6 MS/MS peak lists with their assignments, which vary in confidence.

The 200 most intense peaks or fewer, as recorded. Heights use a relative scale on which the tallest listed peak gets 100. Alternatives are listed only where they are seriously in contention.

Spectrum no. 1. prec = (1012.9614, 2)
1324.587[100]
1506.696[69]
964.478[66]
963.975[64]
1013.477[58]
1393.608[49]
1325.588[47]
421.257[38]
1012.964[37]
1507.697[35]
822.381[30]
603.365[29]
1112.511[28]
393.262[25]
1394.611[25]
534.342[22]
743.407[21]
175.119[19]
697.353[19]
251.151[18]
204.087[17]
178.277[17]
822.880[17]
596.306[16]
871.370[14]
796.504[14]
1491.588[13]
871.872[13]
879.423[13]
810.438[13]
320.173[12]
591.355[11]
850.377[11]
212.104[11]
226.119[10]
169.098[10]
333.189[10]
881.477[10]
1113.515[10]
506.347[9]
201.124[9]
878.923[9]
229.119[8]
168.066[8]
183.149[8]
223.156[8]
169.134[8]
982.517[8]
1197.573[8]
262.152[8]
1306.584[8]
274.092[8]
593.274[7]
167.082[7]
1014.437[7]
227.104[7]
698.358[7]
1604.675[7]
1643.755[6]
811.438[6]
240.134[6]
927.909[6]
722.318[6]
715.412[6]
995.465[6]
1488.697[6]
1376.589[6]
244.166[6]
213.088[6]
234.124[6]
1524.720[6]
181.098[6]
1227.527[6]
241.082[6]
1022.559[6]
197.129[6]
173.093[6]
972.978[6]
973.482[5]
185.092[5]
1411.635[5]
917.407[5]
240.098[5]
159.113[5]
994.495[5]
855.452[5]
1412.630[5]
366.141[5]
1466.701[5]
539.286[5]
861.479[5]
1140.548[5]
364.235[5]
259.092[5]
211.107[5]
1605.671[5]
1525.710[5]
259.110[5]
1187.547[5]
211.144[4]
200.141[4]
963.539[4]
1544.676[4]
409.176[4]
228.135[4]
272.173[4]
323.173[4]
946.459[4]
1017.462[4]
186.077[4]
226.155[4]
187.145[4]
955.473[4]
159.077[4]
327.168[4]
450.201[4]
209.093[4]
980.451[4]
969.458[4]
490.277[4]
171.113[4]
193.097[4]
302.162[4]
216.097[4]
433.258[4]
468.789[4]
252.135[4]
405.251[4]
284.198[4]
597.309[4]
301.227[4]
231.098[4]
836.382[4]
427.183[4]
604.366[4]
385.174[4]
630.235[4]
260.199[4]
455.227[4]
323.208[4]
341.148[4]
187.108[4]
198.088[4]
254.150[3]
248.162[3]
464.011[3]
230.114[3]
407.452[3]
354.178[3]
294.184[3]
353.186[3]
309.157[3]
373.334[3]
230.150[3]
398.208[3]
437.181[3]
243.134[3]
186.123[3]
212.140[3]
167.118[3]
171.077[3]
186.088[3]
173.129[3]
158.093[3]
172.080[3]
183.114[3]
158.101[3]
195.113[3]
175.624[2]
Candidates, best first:
1. GILHLS(ph)PDVYQEMEASR: 0.99
Error: +0.4 ppm | Matched intensity: 59% | Backbone bonds with an ion: 13 of 16 | Neutral mass: 2023.908 Da | Order taken from the database: G1-I2, V9-Y10, M13-E14
Marked peaks: 158.09 (y1-NH3) | 159.08 (internal AS) | 171.11 (b2) | 175.12 (y1) | 185.09 (internal PD-CO) | 213.09 (internal PD) | 223.16 (internal LH-CO) | 251.15 (internal LH) | 262.15 (y2) | 284.20 (b3) | 333.19 (y3) | 364.24 (internal ILH) | 393.26 (a4) | 421.26 (b4) | 506.35 (a5) | 534.34 (b5) | 539.29 (b10-H3PO4²⁺) | 593.27 (y5) | 603.37 (b6-H3PO4) | 604.37 (b6-H3PO4 isotope) | 722.32 (y6) | 822.38 (y14-H3PO4²⁺) | 822.88 (y14-H3PO4²⁺ isotope) | 850.38 (y7) | 871.37 (y14²⁺) | 871.87 (y14²⁺ isotope) | 878.92 (y15-H3PO4²⁺) | 879.42 (y15-H3PO4²⁺ isotope) | 927.91 (y15²⁺) | 963.98 (prec-H3PO4²⁺) | 964.48 (prec-H3PO4²⁺ isotope) | 1012.96 (prec²⁺) | 1013.48 (prec²⁺ isotope) | 1112.51 (y9) | 1113.52 (y9 isotope) | 1227.53 (y10) | 1306.58 (y11-H2O) | 1324.59 (y11) | 1325.59 (y11 isotope) | 1393.61 (y12-H3PO4) | 1394.61 (y12-H3PO4 isotope) | 1491.59 (y12) | 1506.70 (y13-H3PO4) | 1507.70 (y13-H3PO4 isotope) | 1604.68 (y13) | 1605.67 (y13 isotope) | 1643.76 (y14-H3PO4)

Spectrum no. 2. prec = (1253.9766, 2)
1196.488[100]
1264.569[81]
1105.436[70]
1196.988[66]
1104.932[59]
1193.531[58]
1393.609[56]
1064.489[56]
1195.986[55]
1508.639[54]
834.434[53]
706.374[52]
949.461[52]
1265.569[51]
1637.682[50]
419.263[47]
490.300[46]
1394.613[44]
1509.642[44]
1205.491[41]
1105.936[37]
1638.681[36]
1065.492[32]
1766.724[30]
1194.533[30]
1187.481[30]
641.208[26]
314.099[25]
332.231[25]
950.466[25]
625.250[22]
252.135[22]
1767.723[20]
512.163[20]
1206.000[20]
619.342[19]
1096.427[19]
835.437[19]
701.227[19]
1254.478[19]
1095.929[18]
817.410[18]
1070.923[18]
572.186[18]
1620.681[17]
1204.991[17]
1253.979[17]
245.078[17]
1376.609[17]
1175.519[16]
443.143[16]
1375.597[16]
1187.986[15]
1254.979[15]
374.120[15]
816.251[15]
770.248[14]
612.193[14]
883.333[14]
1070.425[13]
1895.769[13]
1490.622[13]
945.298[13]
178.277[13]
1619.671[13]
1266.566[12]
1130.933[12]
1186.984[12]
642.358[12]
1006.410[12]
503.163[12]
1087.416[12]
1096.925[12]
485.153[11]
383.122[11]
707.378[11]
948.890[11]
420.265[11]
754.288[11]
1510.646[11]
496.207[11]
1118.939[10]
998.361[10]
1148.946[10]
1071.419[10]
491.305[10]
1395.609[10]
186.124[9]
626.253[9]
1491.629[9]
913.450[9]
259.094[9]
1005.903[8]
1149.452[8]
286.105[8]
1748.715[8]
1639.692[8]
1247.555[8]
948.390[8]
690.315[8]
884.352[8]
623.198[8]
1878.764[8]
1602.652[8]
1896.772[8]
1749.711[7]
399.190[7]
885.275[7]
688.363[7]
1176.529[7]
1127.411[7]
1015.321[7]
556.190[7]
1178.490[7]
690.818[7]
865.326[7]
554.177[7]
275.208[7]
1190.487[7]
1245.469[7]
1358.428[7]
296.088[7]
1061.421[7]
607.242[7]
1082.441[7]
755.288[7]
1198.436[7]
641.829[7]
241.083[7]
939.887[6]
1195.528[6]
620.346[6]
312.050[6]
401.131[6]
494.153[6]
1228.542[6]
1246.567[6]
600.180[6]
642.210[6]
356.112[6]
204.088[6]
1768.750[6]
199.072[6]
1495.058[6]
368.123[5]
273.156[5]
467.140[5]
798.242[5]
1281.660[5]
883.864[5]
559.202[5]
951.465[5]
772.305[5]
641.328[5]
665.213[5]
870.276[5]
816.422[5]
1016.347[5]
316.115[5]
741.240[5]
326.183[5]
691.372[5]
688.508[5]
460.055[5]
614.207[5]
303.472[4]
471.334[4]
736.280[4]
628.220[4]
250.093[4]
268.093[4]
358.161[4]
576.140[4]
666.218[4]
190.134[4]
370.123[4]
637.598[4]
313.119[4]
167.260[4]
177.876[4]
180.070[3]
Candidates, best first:
1. LSS(ph)EDEEEDEAEDDQSEASGKK: 0.85
2. LS(ph)SEDEEEDEAEDDQSEASGKK: 0.15
Error: -0.2 ppm | Matched intensity: 63% | Backbone bonds with an ion: 18 of 21 | Neutral mass: 2505.939 Da | Order taken from the database: L1-S3
Marked peaks for the leading candidate: 186.12 (internal GK) | 241.08 (internal EE-H2O) | 245.08 (internal ED) | 259.09 (internal EE) | 273.16 (internal SGK) | 275.21 (y2) | 316.12 (internal DEA) | 332.23 (y3) | 356.11 (internal EDE-H2O) | 368.12 (b3) | 374.12 (internal EDE) | 399.19 (b4-H3PO4) | 419.26 (y4) | 420.27 (y4 isotope) | 490.30 (y5) | 491.31 (y5 isotope) | 503.16 (internal EDEE) | 612.19 (b5) | 619.34 (y6) | 620.35 (y6 isotope) | 688.36 (y7-H2O) | 706.37 (y7) | 707.38 (y7 isotope) | 741.24 (b6) | 772.31 (b7-H3PO4) | 816.42 (y8-H2O) | 817.41 (y8-NH3) | 834.43 (y8) | 835.44 (y8 isotope) | 870.28 (b7) | 883.86 (y16²⁺) | 884.35 (y16²⁺ isotope) | 948.39 (y17²⁺) | 948.89 (y17²⁺ isotope) | 949.46 (y9) | 950.47 (y9 isotope) | 951.47 (y9 2nd isotope) | 1005.90 (y18²⁺) | 1006.41 (y18²⁺ isotope) | 1061.42 (y19-H2O²⁺) | 1064.49 (y10) | 1065.49 (y10 isotope) | 1070.43 (y19²⁺) | 1070.92 (y19²⁺ isotope) | 1071.42 (y19²⁺ 2nd isotope) | 1104.93 (y20-H3PO4²⁺) | 1105.44 (y20-H3PO4²⁺ isotope) | 1105.94 (y20-H3PO4²⁺ 2nd isotope) | 1175.52 (y11-H2O) | 1176.53 (y11-H2O isotope) | 1193.53 (y11) | 1194.53 (y11 isotope) | 1195.53 (y11 2nd isotope) | 1204.99 (prec-H3PO4²⁺) | 1205.49 (prec-H3PO4²⁺ isotope) | 1206.00 (prec-H3PO4²⁺ 2nd isotope) | 1245.47 (prec-NH3²⁺) | 1246.57 (y12-H2O) | 1247.56 (y12-H2O isotope) | 1253.98 (prec²⁺) | 1254.48 (prec²⁺ isotope) | 1254.98 (prec²⁺ 2nd isotope) | 1264.57 (y12) | 1265.57 (y12 isotope) | 1266.57 (y12 2nd isotope) | 1375.60 (y13-H2O) | 1376.61 (y13-H2O isotope) | 1393.61 (y13) | 1394.61 (y13 isotope) | 1395.61 (y13 2nd isotope) | 1490.62 (y14-H2O) | 1491.63 (y14-H2O isotope) | 1508.64 (y14) | 1509.64 (y14 isotope) | 1510.65 (y14 2nd isotope) | 1619.67 (y15-H2O) | 1620.68 (y15-H2O isotope) | 1637.68 (y15) | 1638.68 (y15 isotope) | 1639.69 (y15 2nd isotope) | 1748.72 (y16-H2O) | 1749.71 (y16-H2O isotope) | 1766.72 (y16) | 1767.72 (y16 isotope) | 1768.75 (y16 2nd isotope) | 1895.77 (y17) | 1896.77 (y17 isotope)

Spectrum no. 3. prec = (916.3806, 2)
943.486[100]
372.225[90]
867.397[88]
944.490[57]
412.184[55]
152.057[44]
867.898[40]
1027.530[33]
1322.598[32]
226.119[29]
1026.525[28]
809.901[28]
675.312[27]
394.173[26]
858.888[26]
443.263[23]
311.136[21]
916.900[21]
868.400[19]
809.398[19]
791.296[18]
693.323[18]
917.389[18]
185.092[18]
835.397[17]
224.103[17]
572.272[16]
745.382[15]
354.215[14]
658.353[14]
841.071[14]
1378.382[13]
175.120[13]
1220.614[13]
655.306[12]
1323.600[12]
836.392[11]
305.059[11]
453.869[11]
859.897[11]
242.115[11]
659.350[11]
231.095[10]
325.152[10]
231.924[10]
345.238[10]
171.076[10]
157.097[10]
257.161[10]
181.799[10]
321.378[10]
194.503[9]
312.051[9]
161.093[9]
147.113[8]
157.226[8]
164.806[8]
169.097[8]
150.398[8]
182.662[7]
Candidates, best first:
1. SPGS(ph)TPTT(ph)PTSSQAPQK: 0.60
2. SPGST(ph)PTT(ph)PTSSQAPQK: 0.30
Neutral mass: 1830.747 Da
Marked peaks for the leading candidate: 147.11 (y1) | 157.10 (a2) | 169.10 (internal AP) | 185.09 (b2) | 224.10 (b3-H2O) | 226.12 (internal PQ) | 242.12 (b3) | 257.16 (y2-H2O) | 311.14 (b4-H3PO4) | 354.22 (y3-H2O) | 372.23 (y3) | 412.18 (b5-H3PO4) | 443.26 (y4) | 572.27 (internal PTSSQA) | 658.35 (y6) | 659.35 (y6 isotope) | 745.38 (y7) | 791.30 (b8-H3PO4) | 867.40 (prec-H3PO4²⁺) | 867.90 (prec-H3PO4²⁺ isotope) | 868.40 (prec-H3PO4²⁺ 2nd isotope) | 943.49 (y9) | 944.49 (y9 isotope) | 1026.53 (y10-H3PO4) | 1027.53 (y10-H3PO4 isotope) | 1322.60 (y12) | 1323.60 (y12 isotope)

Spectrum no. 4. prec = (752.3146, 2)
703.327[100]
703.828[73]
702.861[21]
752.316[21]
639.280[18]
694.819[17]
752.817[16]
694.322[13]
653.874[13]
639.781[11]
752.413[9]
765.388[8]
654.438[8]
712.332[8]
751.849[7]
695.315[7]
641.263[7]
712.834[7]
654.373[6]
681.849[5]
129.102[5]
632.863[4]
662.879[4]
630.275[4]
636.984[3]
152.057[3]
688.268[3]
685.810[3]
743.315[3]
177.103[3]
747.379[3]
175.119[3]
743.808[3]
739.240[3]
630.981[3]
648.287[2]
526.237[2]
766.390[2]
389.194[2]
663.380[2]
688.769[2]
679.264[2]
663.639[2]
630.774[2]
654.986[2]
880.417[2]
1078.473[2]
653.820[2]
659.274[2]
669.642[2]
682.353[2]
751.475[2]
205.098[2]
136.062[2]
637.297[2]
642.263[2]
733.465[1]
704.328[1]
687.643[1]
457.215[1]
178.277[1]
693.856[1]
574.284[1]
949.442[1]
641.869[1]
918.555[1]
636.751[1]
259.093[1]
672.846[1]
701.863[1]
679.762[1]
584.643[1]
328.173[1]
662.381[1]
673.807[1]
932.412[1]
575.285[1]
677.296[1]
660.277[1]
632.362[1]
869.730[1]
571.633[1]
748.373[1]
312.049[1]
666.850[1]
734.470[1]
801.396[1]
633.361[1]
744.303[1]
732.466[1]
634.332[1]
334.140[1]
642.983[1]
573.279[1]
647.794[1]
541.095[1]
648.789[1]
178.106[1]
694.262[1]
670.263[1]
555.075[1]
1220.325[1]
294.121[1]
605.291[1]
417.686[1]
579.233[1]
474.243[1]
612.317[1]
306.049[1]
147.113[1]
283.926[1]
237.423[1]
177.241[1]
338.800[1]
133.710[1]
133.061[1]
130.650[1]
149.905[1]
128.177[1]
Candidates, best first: unassigned
Neutral mass: 1502.615 Da

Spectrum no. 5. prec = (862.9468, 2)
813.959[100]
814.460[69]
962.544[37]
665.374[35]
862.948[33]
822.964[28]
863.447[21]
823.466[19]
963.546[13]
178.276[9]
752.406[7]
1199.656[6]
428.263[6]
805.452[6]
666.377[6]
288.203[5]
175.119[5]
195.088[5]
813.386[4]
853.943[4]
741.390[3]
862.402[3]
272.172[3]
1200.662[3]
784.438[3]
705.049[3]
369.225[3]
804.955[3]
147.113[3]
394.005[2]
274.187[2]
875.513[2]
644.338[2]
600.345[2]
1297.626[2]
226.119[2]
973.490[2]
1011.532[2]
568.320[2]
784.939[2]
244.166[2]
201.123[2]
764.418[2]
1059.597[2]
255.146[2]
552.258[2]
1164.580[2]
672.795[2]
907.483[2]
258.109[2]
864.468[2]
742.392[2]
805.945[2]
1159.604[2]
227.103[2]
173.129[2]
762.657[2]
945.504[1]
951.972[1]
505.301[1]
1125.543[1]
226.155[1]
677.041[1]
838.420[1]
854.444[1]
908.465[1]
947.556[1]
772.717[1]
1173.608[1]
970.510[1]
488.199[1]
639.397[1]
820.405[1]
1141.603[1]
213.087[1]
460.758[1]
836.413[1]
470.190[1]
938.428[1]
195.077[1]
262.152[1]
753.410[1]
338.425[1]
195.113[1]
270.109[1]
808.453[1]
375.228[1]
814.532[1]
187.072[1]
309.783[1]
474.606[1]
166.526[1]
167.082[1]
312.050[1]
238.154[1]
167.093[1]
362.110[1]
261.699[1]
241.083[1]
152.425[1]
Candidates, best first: not identified
Neutral mass: 1723.879 Da

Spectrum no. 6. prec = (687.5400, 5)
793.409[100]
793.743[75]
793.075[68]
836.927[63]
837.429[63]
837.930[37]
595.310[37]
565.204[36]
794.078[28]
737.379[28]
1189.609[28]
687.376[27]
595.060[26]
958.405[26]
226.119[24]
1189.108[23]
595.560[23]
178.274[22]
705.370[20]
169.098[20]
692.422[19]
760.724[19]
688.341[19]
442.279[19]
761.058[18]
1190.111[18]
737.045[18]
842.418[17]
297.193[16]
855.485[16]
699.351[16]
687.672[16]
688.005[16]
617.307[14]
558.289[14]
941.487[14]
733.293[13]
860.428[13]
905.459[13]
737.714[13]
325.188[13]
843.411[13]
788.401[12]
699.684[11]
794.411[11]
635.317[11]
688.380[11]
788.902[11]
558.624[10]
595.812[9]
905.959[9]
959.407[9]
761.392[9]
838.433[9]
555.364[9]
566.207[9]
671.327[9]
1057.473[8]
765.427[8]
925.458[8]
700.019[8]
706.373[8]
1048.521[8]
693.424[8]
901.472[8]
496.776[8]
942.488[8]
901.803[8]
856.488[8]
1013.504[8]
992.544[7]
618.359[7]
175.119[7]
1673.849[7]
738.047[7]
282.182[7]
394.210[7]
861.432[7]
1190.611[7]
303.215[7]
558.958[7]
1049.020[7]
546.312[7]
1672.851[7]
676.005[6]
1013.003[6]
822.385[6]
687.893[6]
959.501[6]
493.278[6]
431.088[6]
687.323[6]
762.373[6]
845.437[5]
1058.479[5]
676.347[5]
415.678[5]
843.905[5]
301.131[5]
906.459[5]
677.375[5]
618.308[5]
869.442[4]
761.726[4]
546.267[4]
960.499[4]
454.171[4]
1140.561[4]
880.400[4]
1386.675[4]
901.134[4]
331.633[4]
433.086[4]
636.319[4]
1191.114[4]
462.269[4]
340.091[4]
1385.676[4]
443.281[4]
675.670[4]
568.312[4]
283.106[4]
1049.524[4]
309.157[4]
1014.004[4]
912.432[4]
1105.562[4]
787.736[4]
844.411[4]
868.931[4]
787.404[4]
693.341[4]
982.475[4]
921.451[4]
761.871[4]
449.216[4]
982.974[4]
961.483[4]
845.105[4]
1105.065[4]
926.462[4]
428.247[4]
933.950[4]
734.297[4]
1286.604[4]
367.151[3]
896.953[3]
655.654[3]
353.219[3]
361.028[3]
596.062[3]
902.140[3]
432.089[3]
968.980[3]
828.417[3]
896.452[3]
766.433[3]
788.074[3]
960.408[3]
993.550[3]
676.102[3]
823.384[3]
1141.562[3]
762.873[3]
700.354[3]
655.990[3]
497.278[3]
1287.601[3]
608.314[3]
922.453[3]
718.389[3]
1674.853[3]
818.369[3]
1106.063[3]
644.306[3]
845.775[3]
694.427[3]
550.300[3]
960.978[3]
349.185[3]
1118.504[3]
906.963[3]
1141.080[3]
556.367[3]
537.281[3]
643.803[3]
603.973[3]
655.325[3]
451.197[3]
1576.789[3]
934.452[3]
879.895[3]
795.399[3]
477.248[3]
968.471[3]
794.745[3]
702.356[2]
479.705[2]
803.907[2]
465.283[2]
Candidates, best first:
1. AST(ph)PQPAPAGVPALASQHPPEEEVHYHLPVAR: 0.60
2. AS(ph)TPQPAPAGVPALASQHPPEEEVHYHLPVAR: 0.35
Neutral mass: 3432.664 Da
Marked peaks for the leading candidate: 169.10 (internal PA) | 175.12 (y1) | 226.12 (internal PQ) | 282.18 (internal PAL) | 301.13 (internal HY) | 325.19 (internal PAGV) | 340.09 (b3) | 353.22 (internal PALA) | 394.21 (internal PQPA) | 428.25 (y7²⁺) | 442.28 (y4) | 443.28 (y4 isotope) | 493.28 (internal PAPAGV) | 496.78 (y8²⁺) | 497.28 (y8²⁺ isotope) | 546.31 (y9²⁺) | 555.36 (y5) | 556.37 (y5 isotope) | 558.29 (y14³⁺) | 558.62 (y14³⁺ isotope) | 558.96 (y14³⁺ 2nd isotope) | 565.20 (b5) | 566.21 (b5 isotope) | 568.31 (internal PALASQ) | 603.97 (y15³⁺) | 635.32 (b7-H3PO4) | 636.32 (b7-H3PO4 isotope) | 675.67 (y17³⁺) | 676.01 (y17³⁺ isotope) | 676.35 (y17³⁺ 2nd isotope) | 692.42 (y6) | 693.42 (y6 isotope) | 694.43 (y6 2nd isotope) | 699.35 (y18³⁺) | 699.68 (y18³⁺ isotope) | 700.02 (y18³⁺ 2nd isotope) | 700.35 (y18³⁺ 3rd isotope) | 733.29 (b7) | 734.30 (b7 isotope) | 737.05 (y19³⁺) | 737.38 (y19³⁺ isotope) | 737.71 (y19³⁺ 2nd isotope) | 738.05 (y19³⁺ 3rd isotope) | 760.72 (y20³⁺) | 761.06 (y20³⁺ isotope) | 761.39 (y20³⁺ 2nd isotope) | 761.73 (y20³⁺ 3rd isotope) | 788.40 (y13²⁺) | 788.90 (y13²⁺ isotope) | 793.08 (y21³⁺) | 793.41 (y21³⁺ isotope) | 793.74 (y21³⁺ 2nd isotope) | 794.08 (y21³⁺ 3rd isotope) | 828.42 (y14-NH3²⁺) | 836.93 (y14²⁺) | 837.43 (y14²⁺ isotope) | 837.93 (y14²⁺ 2nd isotope) | 838.43 (y14²⁺ 3rd isotope) | 845.11 (y23³⁺) | 845.44 (y23³⁺ isotope) | 845.78 (y23³⁺ 2nd isotope) | 855.49 (y7) | 856.49 (y7 isotope) | 896.45 (y15-H2O²⁺) | 896.95 (y15-H2O²⁺ isotope) | 901.13 (y25³⁺) | 901.47 (y25³⁺ isotope) | 901.80 (y25³⁺ 2nd isotope) | 902.14 (y25³⁺ 3rd isotope) | 905.46 (y15²⁺) | 905.96 (y15²⁺ isotope) | 906.46 (y15²⁺ 2nd isotope) | 906.96 (y15²⁺ 3rd isotope) | 958.41 (b10) | 959.41 (b10 isotope) | 959.50 (b11-H3PO4) | 960.41 (b10 2nd isotope) | 960.50 (b11-H3PO4 isotope) | 960.98 (y16-NH3²⁺) | 961.48 (y16-NH3²⁺ isotope) | 992.54 (y8) | 993.55 (y8 isotope) | 1013.00 (y17²⁺) | 1013.50 (y17²⁺ isotope) | 1014.00 (y17²⁺ 2nd isotope) | 1048.52 (y18²⁺) | 1049.02 (y18²⁺ isotope) | 1049.52 (y18²⁺ 2nd isotope) | 1057.47 (b11) | 1058.48 (b11 isotope) | 1105.07 (y19²⁺) | 1105.56 (y19²⁺ isotope) | 1106.06 (y19²⁺ 2nd isotope) | 1189.11 (y21²⁺) | 1189.61 (y21²⁺ isotope) | 1190.11 (y21²⁺ 2nd isotope) | 1190.61 (y21²⁺ 3rd isotope) | 1672.85 (y14) | 1673.85 (y14 isotope) | 1674.85 (y14 2nd isotope)

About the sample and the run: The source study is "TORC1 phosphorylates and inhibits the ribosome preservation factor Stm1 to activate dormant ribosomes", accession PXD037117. Species listed for the study: Saccharomyces cerevisiae and Homo sapiens. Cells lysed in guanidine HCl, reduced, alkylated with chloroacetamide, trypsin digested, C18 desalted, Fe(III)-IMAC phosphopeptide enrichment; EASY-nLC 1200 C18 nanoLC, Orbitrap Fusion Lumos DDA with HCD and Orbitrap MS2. The instrument was Orbitrap Fusion Lumos.